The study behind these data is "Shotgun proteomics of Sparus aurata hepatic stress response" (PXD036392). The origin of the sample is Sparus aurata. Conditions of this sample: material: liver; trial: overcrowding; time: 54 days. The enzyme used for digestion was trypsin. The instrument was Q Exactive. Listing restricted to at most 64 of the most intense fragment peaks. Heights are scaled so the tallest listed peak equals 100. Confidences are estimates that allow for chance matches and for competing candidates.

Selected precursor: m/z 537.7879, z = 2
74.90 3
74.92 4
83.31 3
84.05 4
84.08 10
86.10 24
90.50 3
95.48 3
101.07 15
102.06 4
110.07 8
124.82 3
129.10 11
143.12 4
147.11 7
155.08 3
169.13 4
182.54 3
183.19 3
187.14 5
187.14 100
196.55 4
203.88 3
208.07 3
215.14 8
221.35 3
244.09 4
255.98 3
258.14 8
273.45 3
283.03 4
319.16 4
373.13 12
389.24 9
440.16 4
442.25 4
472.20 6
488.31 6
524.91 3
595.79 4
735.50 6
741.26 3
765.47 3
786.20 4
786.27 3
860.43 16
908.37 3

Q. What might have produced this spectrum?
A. TIDQEVLEK 98%

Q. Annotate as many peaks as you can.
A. a2 187.14; L/I immonium 86.10; y7 860.43; Q immonium 101.07; internal DQE 373.13; y1-H2O 129.10; K-NH3 immonium 84.08; y3 389.24; b2 215.14; y2-H2O 258.14; y1 147.11; y4 488.31; internal DQEV 472.20; E immonium 102.06; E-H2O immonium 84.05; internal DQ 244.09

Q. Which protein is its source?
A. N-acetylglucosamine-6-sulfatase (GNS, A0A671XAC5), residues 485 to 493.